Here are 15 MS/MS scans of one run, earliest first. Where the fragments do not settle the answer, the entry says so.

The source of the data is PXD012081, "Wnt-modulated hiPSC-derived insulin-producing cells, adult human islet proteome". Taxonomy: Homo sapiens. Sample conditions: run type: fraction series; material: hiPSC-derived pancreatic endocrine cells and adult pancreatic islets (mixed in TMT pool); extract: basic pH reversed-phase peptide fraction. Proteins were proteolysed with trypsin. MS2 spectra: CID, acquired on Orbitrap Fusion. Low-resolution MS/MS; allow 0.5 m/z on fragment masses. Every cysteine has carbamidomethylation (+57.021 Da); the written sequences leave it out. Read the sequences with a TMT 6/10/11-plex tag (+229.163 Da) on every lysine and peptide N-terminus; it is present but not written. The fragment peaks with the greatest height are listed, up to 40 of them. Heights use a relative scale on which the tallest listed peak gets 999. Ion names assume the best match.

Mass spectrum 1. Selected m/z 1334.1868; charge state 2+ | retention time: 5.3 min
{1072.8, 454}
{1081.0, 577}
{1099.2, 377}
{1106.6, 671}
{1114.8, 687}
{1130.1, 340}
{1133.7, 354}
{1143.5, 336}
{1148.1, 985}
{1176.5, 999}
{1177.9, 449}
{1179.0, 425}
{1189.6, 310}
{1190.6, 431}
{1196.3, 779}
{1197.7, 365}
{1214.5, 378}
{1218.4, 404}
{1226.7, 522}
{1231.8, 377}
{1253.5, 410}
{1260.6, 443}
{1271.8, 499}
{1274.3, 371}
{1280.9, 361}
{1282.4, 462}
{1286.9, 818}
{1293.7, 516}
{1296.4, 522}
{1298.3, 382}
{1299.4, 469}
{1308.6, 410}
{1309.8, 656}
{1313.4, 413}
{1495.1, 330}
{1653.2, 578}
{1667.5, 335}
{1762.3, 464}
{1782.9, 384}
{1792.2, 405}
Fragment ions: none
Candidates: no confident match

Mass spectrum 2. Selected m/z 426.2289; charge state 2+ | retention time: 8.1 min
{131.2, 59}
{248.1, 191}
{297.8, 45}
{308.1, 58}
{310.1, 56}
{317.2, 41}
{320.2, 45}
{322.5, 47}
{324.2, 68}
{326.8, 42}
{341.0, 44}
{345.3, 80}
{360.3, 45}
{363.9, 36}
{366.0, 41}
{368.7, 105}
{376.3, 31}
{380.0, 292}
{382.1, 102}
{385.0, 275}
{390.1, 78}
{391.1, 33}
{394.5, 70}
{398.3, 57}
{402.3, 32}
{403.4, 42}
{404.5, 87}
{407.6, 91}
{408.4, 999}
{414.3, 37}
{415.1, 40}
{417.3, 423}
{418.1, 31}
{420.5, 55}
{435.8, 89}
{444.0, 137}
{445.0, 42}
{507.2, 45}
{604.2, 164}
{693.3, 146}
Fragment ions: none
Candidates: unidentified

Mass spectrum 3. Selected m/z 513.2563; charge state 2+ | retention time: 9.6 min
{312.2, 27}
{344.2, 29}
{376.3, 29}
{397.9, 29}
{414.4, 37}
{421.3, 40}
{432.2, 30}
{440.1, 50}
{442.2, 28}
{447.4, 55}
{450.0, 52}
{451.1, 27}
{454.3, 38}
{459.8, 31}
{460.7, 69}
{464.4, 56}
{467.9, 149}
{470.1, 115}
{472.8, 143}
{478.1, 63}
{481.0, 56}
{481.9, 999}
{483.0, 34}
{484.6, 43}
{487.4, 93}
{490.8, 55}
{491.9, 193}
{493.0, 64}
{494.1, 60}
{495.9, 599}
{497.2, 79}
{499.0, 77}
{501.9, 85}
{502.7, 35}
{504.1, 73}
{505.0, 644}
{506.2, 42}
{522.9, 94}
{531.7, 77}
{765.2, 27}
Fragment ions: none
Candidates: not identified

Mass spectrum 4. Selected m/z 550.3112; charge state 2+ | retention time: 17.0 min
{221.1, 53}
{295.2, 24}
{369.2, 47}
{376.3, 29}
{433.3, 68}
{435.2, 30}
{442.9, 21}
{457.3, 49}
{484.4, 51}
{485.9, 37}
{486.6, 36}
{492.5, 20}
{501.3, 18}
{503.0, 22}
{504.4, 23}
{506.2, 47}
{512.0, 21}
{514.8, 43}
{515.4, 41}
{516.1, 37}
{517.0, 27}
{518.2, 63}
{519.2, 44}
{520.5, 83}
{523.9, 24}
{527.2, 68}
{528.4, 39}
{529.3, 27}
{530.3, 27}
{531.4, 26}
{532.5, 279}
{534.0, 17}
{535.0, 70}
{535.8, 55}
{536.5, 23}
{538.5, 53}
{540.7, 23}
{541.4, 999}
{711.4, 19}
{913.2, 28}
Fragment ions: none
Candidates: none found

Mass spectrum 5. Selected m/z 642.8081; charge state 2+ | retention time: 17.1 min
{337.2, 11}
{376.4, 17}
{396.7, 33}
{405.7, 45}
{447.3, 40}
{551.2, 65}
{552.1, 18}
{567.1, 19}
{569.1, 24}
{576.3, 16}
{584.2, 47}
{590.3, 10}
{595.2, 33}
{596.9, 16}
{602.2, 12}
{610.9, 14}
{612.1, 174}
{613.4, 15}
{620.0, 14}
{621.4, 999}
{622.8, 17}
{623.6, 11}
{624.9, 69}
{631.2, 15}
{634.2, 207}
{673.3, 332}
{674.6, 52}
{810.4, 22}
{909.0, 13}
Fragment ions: none
Candidates: none found

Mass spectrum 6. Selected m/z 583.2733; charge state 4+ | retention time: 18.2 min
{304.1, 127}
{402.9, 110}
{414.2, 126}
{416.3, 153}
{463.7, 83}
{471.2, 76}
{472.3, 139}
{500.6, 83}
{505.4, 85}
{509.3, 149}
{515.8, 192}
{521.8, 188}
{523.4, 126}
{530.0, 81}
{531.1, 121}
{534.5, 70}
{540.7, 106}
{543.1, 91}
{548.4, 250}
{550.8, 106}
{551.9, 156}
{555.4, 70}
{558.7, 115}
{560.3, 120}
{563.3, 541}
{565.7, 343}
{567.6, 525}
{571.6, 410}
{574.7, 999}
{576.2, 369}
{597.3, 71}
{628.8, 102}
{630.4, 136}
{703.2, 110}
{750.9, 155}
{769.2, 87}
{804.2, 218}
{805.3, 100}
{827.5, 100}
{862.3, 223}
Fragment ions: none
Candidates: not identified

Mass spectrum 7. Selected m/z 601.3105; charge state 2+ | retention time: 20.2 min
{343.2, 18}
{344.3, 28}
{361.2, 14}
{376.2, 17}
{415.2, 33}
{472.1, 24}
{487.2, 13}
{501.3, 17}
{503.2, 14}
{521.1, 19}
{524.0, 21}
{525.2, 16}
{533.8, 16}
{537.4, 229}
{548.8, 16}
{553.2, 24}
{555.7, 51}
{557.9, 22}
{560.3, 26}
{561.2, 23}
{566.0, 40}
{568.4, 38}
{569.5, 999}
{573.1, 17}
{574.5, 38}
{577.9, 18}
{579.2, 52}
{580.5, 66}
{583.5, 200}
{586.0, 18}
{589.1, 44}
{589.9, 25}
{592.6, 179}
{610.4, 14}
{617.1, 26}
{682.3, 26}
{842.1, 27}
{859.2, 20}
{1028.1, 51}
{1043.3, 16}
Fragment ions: none
Candidates: no confident match

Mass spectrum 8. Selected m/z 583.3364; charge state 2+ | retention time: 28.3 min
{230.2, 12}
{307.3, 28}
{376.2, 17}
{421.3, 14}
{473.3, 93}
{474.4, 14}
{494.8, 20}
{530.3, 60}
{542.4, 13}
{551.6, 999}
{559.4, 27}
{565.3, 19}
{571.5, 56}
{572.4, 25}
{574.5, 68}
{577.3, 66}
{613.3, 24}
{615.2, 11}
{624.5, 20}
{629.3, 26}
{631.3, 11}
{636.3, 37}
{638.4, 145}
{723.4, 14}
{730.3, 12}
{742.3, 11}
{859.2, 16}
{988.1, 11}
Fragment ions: none
Candidates: no peptide assigned

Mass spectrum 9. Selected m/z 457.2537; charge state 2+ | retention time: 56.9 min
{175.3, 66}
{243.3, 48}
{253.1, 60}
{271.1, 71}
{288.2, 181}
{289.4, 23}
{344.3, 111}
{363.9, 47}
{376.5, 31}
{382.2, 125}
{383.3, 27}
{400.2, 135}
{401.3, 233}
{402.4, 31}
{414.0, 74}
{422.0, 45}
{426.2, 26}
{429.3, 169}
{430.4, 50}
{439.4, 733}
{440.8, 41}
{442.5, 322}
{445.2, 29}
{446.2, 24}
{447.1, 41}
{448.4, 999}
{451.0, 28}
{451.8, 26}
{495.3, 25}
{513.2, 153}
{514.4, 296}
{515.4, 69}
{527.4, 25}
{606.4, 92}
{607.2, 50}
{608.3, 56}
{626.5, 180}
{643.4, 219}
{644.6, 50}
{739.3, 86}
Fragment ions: none
Candidates: no confident match

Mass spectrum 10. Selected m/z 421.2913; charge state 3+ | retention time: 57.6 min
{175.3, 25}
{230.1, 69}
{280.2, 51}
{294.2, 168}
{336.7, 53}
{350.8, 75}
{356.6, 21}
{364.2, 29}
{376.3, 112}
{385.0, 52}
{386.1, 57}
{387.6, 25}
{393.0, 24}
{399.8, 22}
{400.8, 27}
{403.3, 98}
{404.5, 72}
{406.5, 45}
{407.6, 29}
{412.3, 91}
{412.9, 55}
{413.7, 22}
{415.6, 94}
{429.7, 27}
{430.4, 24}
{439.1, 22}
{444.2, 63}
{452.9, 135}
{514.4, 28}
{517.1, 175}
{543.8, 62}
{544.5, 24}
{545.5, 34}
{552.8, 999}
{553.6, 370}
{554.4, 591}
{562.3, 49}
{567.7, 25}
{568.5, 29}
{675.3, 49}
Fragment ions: none
Candidates: no peptide assigned

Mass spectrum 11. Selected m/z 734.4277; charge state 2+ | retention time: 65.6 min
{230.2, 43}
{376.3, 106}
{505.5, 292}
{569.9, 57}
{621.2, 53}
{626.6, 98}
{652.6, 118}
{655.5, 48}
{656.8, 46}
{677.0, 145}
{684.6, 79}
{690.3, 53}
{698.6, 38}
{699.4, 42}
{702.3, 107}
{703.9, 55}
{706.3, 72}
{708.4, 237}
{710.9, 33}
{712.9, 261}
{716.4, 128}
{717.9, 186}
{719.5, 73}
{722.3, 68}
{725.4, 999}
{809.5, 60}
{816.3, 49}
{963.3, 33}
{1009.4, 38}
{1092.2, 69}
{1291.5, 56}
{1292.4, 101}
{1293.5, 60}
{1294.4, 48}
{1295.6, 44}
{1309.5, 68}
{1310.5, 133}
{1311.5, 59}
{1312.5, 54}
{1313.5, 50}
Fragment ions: none
Candidates: no confident match

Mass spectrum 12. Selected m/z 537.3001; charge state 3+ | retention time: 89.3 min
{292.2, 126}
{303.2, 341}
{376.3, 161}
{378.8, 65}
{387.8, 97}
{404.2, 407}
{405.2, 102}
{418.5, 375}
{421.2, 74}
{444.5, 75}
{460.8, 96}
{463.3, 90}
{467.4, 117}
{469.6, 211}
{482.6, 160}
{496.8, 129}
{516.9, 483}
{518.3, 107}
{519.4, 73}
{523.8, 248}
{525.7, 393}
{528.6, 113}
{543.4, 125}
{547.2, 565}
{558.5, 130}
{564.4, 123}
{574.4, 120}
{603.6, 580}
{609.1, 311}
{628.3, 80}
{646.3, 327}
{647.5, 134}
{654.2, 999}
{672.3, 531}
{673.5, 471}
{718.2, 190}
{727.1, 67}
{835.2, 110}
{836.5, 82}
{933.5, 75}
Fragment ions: 404.2 -> y4 | 646.3 -> y6 +EL | 387.8 -> y7(2+) +Q | 469.6 -> y8(2+) +Y | 444.5 -> b2 +TL | 543.4 -> b3 +V | 672.3 -> b4 +E | 482.6 -> b6(2+) +YQ | 547.2 -> b7(2+) +E | 603.6 -> b8(2+) +L | 654.2 -> b9(2+) +T | 718.2 -> b11(2+) +GA | 628.3 -> y6-18 | 378.8 -> y7-18(2+) | 574.4 -> y10-18(2+) | 673.5 -> b10-18(2+) | 303.2 -> y3 or a1 | 405.2 -> y4 13C | 647.5 -> y6 13C
Candidates: {"TLVEYQELTGAR at M+1": 0.85}
Formula: C68[13C]4H118N17[15N]O23
Calculated mass: 1607.8722 Da
Residues the ladder does not order: T1-L2, G10-A11

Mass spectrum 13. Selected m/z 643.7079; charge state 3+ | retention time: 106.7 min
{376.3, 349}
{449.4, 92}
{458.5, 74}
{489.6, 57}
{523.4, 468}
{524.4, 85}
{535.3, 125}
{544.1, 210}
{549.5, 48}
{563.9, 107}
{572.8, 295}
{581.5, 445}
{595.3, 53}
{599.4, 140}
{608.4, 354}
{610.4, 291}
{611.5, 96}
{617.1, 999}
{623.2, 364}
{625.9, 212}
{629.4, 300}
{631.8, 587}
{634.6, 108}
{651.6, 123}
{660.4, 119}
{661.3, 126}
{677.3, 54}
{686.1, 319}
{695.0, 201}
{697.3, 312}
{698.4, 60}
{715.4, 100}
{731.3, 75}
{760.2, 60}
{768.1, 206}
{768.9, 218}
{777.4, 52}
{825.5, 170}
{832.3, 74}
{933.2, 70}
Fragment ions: 376.3 -> y1 +K | 523.4 -> y2 +F | 610.4 -> y3 +S | 697.3 -> y4 +S | 686.1 -> y8(2+) | 581.5 -> b6(2+) | 617.1 -> b7(2+) +A | 660.4 -> b8(2+) +S | 777.4 -> b10(2+) +SF | 651.6 -> b8-18(2+) | 695.0 -> b9-18(2+) | 524.4 -> y2 13C | 611.5 -> y3 13C | 698.4 -> y4 13C
Candidates: {"LSENMKASSFK": 0.85}
Formula: C77[13C]12H148N17[15N]3O24S
Calculated mass: 1928.1010 Da
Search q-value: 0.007
Residues the ladder does not order: L1-E3, N4-K6

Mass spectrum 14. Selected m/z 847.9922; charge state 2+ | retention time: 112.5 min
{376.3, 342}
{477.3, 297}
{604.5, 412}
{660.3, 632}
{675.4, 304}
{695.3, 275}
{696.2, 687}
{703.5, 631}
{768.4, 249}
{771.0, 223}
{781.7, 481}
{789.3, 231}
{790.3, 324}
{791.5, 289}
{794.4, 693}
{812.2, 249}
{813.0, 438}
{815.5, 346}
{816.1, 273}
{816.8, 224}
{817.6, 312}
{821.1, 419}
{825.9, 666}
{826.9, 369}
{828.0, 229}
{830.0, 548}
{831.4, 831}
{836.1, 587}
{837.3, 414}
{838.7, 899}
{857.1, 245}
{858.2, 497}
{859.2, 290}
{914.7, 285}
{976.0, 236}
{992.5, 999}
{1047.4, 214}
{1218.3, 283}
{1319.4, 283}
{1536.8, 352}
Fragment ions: 376.3 -> y1 +K | 477.3 -> y2 +T | 794.4 -> y5 +TTD | 992.5 -> y7 +PT | 604.5 -> b3 +LFN | 703.5 -> b4 +V | 675.4 -> y4-18 or a4 | 838.7 -> p-18(2+)
Candidates: {"LFNVPTTTDTK": 0.65}

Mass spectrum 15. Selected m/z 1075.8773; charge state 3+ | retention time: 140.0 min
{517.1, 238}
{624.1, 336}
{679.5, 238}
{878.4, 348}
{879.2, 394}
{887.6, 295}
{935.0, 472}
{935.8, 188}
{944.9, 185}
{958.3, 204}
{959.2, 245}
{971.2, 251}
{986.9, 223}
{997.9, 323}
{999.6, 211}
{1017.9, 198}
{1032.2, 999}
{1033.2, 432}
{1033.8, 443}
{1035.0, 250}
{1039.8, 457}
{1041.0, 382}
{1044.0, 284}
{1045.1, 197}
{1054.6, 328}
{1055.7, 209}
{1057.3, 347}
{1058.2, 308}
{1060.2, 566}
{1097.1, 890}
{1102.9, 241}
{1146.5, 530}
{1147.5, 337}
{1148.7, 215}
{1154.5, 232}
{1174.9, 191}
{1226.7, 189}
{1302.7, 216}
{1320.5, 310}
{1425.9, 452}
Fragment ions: none
Candidates: no confident match